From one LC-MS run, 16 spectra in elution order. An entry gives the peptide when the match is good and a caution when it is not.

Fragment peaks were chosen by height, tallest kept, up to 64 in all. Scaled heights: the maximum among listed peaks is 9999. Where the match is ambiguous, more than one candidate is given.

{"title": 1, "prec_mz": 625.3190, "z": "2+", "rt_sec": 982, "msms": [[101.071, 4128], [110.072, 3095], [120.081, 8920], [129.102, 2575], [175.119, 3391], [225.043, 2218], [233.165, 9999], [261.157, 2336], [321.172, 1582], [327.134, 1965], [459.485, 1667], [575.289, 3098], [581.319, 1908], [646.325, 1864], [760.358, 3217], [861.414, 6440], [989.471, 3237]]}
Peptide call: FIQTNAGGSQAR
Conf.: 0.95
Intensity explained: 76% | Protein: Protein transport protein SEC23 (PCOR1329_LOCUS5301, A0ABN9PRG0) | Position in protein: 317-328 | Measured neutral mass: 1248.623 Da | Order taken from the database: F1-I2, G7-A11
Fragment assignments:
m/z 233.165: a2
m/z 120.081: immonium F
m/z 861.414: y9
m/z 101.071: immonium Q
m/z 175.119: y1
m/z 989.471: y10
m/z 760.358: y8
m/z 575.289: y6
m/z 261.157: b2
m/z 646.325: y7

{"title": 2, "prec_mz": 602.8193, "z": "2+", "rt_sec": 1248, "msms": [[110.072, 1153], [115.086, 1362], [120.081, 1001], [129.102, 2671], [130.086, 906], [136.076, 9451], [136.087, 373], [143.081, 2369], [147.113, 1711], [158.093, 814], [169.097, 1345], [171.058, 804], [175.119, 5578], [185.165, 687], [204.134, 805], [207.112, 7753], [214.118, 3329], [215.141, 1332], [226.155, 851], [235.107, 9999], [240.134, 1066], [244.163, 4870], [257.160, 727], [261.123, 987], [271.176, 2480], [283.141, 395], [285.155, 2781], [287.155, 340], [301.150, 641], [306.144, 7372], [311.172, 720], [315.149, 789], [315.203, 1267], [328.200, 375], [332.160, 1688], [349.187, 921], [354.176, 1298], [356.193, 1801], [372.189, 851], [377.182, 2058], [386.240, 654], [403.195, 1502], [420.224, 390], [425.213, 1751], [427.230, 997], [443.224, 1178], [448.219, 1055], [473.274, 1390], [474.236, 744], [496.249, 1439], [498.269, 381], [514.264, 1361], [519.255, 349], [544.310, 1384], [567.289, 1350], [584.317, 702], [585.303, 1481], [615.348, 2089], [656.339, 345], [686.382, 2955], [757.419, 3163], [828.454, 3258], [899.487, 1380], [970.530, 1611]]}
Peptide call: unassigned
Measured neutral mass: 1203.624 Da

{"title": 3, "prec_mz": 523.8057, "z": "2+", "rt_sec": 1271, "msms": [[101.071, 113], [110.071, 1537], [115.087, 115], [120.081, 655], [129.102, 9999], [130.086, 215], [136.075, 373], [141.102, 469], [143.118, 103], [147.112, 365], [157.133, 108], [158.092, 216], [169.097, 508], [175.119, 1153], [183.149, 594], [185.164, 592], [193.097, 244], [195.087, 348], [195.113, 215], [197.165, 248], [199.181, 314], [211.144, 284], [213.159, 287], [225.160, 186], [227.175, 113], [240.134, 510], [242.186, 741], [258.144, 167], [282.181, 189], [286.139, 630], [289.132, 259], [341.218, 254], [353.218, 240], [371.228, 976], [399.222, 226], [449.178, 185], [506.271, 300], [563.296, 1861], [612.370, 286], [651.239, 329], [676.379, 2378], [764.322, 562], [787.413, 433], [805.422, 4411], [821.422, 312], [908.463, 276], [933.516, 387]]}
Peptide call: IKEIGTVMR
Conf.: 0.98
Intensity explained: 40% | Protein: Calmodulin (PCOR1329_LOCUS66625, A0ABN9WHD7) | Position in protein: 26-34 | Measured neutral mass: 1045.597 Da | Order taken from the database: T6-M8
Fragment assignments:
m/z 805.422: y7
m/z 676.379: y6
m/z 563.296: y5
m/z 175.119: y1
m/z 371.228: b3
m/z 242.186: b2
m/z 240.134: internal-GTV-H2O
m/z 787.413: y7-H2O
m/z 933.516: y8
m/z 506.271: y4
m/z 289.132: y2-NH3
m/z 353.218: b3-H2O
m/z 158.092: y1-NH3
m/z 225.160: b2-NH3
m/z 258.144: internal-GTV

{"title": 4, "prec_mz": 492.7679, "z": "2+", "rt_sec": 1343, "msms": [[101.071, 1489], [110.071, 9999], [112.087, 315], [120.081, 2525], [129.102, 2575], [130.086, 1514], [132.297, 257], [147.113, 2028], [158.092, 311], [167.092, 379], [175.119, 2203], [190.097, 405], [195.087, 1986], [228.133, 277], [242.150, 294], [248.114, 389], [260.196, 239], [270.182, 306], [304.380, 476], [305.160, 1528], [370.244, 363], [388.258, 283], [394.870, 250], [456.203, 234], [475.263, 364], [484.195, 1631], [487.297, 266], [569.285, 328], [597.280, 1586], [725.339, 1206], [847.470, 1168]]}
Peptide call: HGASMLQLK
Conf.: 0.90
Intensity explained: 74% | Measured neutral mass: 983.521 Da | Order taken from the database: A3-M5
Fragment assignments:
m/z 110.071: immonium H
m/z 129.102: y1-H2O
m/z 147.113: y1
m/z 195.087: b2
m/z 484.195: b5
m/z 597.280: b6
m/z 130.086: y1-NH3
m/z 101.071: immonium Q
m/z 725.339: b7
m/z 847.470: y8
m/z 248.114: b3-H2O
m/z 167.092: a2
m/z 370.244: y3-H2O
m/z 569.285: a6
m/z 242.150: internal-LQ
m/z 388.258: y3
m/z 260.196: y2
m/z 456.203: a5

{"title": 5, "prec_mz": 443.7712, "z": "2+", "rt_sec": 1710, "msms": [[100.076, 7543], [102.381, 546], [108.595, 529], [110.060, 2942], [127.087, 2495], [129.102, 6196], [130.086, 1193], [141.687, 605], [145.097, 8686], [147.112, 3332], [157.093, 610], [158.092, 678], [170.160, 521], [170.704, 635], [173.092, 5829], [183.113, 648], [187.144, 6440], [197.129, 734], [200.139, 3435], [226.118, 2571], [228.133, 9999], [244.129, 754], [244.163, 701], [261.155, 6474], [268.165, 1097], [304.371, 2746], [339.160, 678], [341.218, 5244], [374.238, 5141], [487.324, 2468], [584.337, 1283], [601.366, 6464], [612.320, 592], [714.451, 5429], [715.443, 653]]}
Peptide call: ATINILNK
Conf.: 0.95
Intensity explained: 70% | Protein: Cilia- and flagella-associated protein 157 (PCOR1329_LOCUS3915, A0ABN9PKZ8) | Position in protein: 368-375 | Measured neutral mass: 885.528 Da | Order taken from the database: A1-T2
Fragment assignments:
m/z 228.133: internal-IN
m/z 145.097: a2
m/z 261.155: y2
m/z 601.366: y5
m/z 129.102: y1-H2O
m/z 173.092: b2
m/z 714.451: y6
m/z 341.218: internal-INI
m/z 374.238: y3
m/z 200.139: internal-IN-CO
m/z 147.112: y1
m/z 487.324: y4
m/z 584.337: y5-NH3
m/z 130.086: y1-NH3
m/z 268.165: b3-H2O
m/z 244.129: y2-NH3
m/z 244.163: y4(2+)

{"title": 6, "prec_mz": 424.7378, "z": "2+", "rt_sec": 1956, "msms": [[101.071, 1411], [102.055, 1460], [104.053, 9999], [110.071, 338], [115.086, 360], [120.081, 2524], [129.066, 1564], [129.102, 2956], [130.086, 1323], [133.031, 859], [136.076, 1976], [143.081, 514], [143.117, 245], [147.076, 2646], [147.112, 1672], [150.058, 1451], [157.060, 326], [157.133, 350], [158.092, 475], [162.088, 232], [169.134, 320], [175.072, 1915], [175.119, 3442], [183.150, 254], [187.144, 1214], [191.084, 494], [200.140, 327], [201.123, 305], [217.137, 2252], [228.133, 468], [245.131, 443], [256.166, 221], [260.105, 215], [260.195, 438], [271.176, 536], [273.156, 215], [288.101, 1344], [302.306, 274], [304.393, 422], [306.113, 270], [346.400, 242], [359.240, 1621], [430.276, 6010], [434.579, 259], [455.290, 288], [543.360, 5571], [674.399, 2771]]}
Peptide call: SSMLAALR
Conf.: 0.45
Also possible: SSMLAAIR (confidence 0.45)
Measured neutral mass: 847.461 Da
Fragment assignments for the first candidate:
m/z 104.053: immonium M
m/z 430.276: y4
m/z 543.360: y5
m/z 175.119: y1
m/z 674.399: y6
m/z 147.076: a2
m/z 217.137: internal-ML-CO
m/z 175.072: b2
m/z 359.240: y3
m/z 288.101: b3-H2O
m/z 271.176: y2-NH3
m/z 143.081: internal-AA
m/z 158.092: y1-NH3
m/z 245.131: internal-ML
m/z 115.086: internal-AA-CO
m/z 157.060: b2-H2O
m/z 306.113: b3
m/z 256.166: internal-LAA

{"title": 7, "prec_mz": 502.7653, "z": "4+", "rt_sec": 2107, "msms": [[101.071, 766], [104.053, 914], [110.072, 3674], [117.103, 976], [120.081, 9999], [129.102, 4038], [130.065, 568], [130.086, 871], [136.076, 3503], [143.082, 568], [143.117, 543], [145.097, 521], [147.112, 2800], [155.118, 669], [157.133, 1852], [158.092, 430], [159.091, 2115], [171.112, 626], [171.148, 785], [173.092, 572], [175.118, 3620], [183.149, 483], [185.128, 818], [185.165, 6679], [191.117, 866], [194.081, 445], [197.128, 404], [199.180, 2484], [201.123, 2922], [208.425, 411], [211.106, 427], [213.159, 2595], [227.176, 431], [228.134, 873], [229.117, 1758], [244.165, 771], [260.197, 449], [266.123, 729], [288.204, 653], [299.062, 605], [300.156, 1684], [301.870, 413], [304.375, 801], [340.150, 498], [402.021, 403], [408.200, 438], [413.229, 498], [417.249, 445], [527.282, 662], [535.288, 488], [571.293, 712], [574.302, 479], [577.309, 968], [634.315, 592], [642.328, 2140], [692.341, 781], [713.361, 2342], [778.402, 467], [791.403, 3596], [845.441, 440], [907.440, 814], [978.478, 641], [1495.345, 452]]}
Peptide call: VQDLALTAFAAGHAASAHTR
Conf.: 0.98
Intensity explained: 36% | Protein: Uncharacterized protein (PCOR1329_LOCUS78555, A0ABN9XTB9) | Position in protein: 598-617 | Measured neutral mass: 2007.032 Da | Order taken from the database: V1-Q2, D3-A5, L6-T7, A8-A10, G12-H13, S16-A17, H18-T19
Fragment assignments:
m/z 120.081: immonium F
m/z 110.072: immonium H
m/z 175.118: y1
m/z 713.361: y7
m/z 642.328: y6
m/z 300.156: internal-DLA
m/z 228.134: b2
m/z 907.440: y9
m/z 101.071: immonium Q
m/z 266.123: internal-AGH
m/z 571.293: y5
m/z 527.282: b5
m/z 978.478: y10
m/z 634.315: y13(2+)
m/z 413.229: y3
m/z 158.092: y1-NH3
m/z 211.106: b2-NH3

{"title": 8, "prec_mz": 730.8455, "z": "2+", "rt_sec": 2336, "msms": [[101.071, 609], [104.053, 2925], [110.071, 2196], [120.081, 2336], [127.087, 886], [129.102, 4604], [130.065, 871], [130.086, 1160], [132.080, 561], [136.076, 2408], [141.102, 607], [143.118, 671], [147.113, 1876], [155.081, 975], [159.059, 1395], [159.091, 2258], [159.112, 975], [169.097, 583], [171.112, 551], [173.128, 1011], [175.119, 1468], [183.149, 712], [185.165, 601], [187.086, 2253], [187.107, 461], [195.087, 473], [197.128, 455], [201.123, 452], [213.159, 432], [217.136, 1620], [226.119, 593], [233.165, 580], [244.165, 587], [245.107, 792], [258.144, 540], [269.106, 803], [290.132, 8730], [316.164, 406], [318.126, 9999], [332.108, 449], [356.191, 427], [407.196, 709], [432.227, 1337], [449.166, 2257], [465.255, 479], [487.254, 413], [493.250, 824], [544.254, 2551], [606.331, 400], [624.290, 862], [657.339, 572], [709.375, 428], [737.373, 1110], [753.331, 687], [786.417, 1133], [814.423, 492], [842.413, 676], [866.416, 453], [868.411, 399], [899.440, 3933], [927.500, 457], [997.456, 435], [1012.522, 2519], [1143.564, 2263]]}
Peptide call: MWMIGGQIHMEK
Conf.: 0.99
Intensity explained: 60% | Measured neutral mass: 1459.676 Da | Order taken from the database: M1-W2, G6-Q7, M10-E11
Fragment assignments:
m/z 318.126: b2
m/z 290.132: a2
m/z 129.102: y1-H2O
m/z 899.440: y8
m/z 104.053: immonium M
m/z 544.254: y4
m/z 1012.522: y9
m/z 1143.564: y10
m/z 159.091: immonium W
m/z 449.166: b3
m/z 110.071: immonium H
m/z 147.113: y1
m/z 130.086: y1-NH3
m/z 269.106: internal-HM
m/z 407.196: y3
m/z 842.413: y7
m/z 143.118: internal-IG-CO
m/z 101.071: immonium Q
m/z 657.339: y5
m/z 171.112: internal-IG
m/z 258.144: y2-H2O
m/z 356.191: internal-IGGQ

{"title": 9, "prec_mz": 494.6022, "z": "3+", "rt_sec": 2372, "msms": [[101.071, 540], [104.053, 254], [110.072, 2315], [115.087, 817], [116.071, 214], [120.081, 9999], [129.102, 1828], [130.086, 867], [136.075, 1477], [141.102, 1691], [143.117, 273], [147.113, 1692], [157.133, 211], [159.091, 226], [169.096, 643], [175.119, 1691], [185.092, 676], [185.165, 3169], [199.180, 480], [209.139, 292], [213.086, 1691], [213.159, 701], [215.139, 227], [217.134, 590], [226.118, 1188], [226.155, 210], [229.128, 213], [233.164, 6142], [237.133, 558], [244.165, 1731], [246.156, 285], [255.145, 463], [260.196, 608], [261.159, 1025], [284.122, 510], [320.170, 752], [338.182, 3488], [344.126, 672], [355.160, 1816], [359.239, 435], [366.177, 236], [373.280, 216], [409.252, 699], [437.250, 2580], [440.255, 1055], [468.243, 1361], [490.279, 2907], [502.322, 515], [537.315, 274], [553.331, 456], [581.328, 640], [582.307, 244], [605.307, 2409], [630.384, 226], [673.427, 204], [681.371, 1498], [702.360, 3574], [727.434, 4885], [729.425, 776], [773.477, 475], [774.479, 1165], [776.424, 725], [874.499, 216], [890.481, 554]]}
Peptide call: VTHVPFVPDMIAR
Conf.: 0.99
Intensity explained: 46% | Protein: Uncharacterized protein (PCOR1329_LOCUS45900, A0ABN9U7F2) | Position in protein: 532-544 | Measured neutral mass: 1480.785 Da | Order taken from the database: V1-H3, P5-F6
Fragment assignments:
m/z 120.081: immonium F
m/z 702.360: y6
m/z 338.182: b3
m/z 490.279: y4
m/z 437.250: b4
m/z 605.307: y5
m/z 110.072: immonium H
m/z 175.119: y1
m/z 213.086: internal-PD
m/z 681.371: b6
m/z 320.170: b3-H2O
m/z 409.252: a4
m/z 185.092: internal-PD-CO
m/z 344.126: internal-PDM
m/z 237.133: y4-NH3(2+)
m/z 359.239: y3
m/z 246.156: y2
m/z 104.053: immonium M
m/z 229.128: y2-NH3

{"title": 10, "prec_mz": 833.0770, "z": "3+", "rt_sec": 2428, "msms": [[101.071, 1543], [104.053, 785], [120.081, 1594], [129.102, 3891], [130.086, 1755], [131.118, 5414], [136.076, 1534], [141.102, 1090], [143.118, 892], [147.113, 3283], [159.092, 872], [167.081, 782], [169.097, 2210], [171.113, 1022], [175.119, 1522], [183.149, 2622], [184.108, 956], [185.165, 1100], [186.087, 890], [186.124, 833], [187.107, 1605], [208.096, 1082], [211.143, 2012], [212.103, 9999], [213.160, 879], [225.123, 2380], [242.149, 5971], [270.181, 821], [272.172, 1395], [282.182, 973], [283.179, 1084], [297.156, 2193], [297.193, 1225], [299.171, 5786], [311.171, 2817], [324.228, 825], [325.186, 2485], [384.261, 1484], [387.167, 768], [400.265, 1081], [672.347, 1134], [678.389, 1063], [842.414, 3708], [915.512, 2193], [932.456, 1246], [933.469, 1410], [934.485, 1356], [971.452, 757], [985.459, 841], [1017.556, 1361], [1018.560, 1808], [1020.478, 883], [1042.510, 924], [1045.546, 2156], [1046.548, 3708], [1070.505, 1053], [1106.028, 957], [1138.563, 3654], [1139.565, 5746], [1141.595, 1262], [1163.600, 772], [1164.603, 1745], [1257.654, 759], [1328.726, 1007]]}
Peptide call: unidentified
Measured neutral mass: 2496.209 Da

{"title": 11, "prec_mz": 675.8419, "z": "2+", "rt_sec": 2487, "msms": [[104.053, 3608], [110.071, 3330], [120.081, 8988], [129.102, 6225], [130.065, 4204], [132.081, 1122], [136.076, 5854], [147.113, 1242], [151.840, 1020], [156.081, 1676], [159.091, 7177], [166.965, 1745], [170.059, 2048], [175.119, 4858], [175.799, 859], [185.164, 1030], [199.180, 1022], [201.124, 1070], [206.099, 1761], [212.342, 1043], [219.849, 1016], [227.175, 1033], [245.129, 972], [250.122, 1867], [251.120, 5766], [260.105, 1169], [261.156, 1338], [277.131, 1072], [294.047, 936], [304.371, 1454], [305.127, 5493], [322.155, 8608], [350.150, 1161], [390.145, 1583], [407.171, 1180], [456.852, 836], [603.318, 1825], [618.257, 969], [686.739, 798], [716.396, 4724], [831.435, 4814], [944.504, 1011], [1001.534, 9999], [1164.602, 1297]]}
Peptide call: WYGLDLTNGGVR
Conf.: 0.98
Intensity explained: 43% | Protein: T-complex protein 1 subunit alpha (PCOR1329_LOCUS52851, A0ABN9V0R7) | Position in protein: 491-502 | Measured neutral mass: 1349.669 Da | Order taken from the database: T7-V11
Fragment assignments:
m/z 1001.534: y10
m/z 322.155: a2
m/z 159.091: immonium W
m/z 136.076: immonium Y
m/z 175.119: y1
m/z 831.435: y8
m/z 716.396: y7
m/z 603.318: y6
m/z 1164.602: y11
m/z 407.171: b3
m/z 350.150: b2
m/z 944.504: y9

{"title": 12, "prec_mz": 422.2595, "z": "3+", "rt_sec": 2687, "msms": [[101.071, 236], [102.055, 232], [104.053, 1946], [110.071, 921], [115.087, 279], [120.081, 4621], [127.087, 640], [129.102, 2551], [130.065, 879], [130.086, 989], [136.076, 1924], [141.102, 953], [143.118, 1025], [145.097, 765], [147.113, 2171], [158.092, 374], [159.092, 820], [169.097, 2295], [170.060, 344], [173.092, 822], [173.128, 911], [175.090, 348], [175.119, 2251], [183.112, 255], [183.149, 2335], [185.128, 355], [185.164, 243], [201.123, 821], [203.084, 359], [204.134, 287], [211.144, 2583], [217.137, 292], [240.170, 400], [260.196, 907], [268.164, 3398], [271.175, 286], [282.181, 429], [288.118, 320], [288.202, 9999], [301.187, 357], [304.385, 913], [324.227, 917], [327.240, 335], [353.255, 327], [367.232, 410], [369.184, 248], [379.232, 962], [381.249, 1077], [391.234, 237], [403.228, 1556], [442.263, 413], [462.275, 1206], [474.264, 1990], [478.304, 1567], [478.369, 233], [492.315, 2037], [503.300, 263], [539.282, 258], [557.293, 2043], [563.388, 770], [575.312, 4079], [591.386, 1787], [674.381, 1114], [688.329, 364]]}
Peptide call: IPLPAVVTADLR
Conf.: 0.99
Intensity explained: 63% | Protein: Electron transfer flavoprotein alpha/beta-subunit N-terminal domain-containing protein (PCOR1329_LOCUS5765, A0ABN9PT65) | Position in protein: 41-52 | Measured neutral mass: 1263.757 Da | Order taken from the database: I1-P2, P4-A5
Fragment assignments:
m/z 288.202: y2
m/z 575.312: y5
m/z 268.164: internal-PAV
m/z 211.144: b2
m/z 183.149: a2
m/z 169.097: internal-PA
m/z 175.119: y1
m/z 492.315: b5
m/z 474.264: y4
m/z 591.386: b6
m/z 478.304: internal-PLPAV
m/z 403.228: y3
m/z 462.275: y9-H2O(2+)
m/z 674.381: y6
m/z 381.249: internal-LPAV
m/z 379.232: internal-PLPA
m/z 141.102: internal-PA-CO
m/z 324.227: b3
m/z 173.128: internal-VT-CO
m/z 173.092: internal-TA
m/z 201.123: internal-VT
m/z 563.388: a6
m/z 145.097: internal-TA-CO
m/z 282.181: internal-LPA
m/z 367.232: internal-PAVV
m/z 158.092: y1-NH3
m/z 288.118: internal-TAD
m/z 271.175: y2-NH3
m/z 183.112: internal-VT-H2O

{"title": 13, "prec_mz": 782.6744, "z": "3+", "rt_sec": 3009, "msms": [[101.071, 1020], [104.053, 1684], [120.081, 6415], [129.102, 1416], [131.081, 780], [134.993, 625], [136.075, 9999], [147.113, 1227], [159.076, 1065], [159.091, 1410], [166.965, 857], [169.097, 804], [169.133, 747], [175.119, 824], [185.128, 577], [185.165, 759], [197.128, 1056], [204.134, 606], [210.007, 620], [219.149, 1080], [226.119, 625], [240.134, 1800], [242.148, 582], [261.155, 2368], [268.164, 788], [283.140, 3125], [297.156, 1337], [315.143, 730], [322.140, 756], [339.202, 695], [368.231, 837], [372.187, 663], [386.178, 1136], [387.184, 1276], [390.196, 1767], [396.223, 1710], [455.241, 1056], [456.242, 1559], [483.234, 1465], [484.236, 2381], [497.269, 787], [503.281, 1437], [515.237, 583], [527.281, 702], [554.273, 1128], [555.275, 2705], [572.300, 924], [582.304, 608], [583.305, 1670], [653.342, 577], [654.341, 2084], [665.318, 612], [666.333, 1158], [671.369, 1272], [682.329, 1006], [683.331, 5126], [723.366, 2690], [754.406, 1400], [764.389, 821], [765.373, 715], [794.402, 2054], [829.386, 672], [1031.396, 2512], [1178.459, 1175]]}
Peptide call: not identified
Measured neutral mass: 2345.001 Da

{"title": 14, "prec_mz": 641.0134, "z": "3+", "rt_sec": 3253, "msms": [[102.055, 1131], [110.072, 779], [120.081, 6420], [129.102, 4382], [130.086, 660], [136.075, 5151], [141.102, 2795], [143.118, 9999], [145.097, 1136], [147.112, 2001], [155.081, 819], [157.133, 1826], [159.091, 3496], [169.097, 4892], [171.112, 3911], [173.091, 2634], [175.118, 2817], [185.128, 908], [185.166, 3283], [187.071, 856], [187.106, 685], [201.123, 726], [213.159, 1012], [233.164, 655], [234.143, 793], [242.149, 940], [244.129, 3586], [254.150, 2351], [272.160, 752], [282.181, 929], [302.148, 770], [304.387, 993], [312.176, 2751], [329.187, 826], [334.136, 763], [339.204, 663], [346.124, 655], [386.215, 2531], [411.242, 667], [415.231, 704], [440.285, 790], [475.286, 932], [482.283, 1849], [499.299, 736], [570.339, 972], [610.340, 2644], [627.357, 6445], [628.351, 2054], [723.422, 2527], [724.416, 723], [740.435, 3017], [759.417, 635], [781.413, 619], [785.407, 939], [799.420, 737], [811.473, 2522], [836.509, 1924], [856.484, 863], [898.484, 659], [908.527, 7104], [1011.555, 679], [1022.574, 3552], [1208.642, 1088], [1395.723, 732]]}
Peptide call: GITAAIGEWGELLQAVHR
Conf.: 0.99
Intensity explained: 37% | Protein: Alpha-L-fucosidase (PCOR1329_LOCUS39437, A0ABN9TII1) | Position in protein: 242-259 | Measured neutral mass: 1920.018 Da | Order taken from the database: G1-I2, A4-E8, G10-E11
Fragment assignments:
m/z 143.118: a2
m/z 171.112: b2
m/z 244.129: internal-TAA
m/z 1022.574: y9
m/z 159.091: immonium W
m/z 175.118: y1
m/z 312.176: y2
m/z 610.340: y5
m/z 723.422: y6
m/z 254.150: b3-H2O
m/z 836.509: y7
m/z 482.283: y4
m/z 102.055: immonium E
m/z 1208.642: y10
m/z 242.149: internal-AIG
m/z 110.072: immonium H
m/z 272.160: b3
m/z 411.242: y3
m/z 781.413: y14-NH3(2+)

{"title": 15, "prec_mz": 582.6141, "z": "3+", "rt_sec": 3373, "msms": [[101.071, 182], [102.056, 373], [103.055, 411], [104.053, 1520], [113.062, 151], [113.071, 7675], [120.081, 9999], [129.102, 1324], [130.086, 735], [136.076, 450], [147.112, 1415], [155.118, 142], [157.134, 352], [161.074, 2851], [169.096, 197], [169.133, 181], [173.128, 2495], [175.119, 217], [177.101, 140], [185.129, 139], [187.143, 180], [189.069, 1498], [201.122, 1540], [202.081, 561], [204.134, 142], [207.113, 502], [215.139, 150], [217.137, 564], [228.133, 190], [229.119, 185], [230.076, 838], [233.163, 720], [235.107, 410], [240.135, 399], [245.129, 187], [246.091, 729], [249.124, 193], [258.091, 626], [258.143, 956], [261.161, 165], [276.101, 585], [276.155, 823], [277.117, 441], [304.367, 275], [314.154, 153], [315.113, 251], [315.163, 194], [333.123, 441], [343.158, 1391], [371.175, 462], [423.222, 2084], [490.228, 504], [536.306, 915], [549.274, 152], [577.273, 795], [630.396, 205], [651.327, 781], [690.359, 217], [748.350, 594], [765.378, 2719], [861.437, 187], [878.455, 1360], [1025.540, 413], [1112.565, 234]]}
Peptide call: none found
Measured neutral mass: 1744.820 Da

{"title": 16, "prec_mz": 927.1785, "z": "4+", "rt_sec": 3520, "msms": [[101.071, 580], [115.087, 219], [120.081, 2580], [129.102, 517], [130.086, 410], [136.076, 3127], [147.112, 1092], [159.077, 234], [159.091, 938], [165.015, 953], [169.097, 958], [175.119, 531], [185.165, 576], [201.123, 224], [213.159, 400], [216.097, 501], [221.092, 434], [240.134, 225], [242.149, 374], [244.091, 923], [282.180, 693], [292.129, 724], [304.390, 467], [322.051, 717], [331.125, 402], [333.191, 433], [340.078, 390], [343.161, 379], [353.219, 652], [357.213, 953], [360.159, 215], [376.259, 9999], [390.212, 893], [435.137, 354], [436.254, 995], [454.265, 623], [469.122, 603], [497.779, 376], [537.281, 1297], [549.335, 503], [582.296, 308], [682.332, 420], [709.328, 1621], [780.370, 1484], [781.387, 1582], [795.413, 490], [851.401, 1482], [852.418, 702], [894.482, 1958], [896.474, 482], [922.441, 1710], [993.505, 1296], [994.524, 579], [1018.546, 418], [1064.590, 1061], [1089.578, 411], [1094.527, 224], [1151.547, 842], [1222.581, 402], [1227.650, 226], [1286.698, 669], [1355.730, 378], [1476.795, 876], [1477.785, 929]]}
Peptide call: unknown
Measured neutral mass: 3704.685 Da

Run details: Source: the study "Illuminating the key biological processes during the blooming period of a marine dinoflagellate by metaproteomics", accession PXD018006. Organism(s): Prorocentrum donghaiense. Conditions of this sample: material: cells (field phytoplankton); setting: coastal sea, dinoflagellate bloom area; extract: tryptic peptides, high-pH reversed-phase fraction. The peptides result from digestion with trypsin. Fragment spectra were generated by HCD and measured on Q Exactive HF.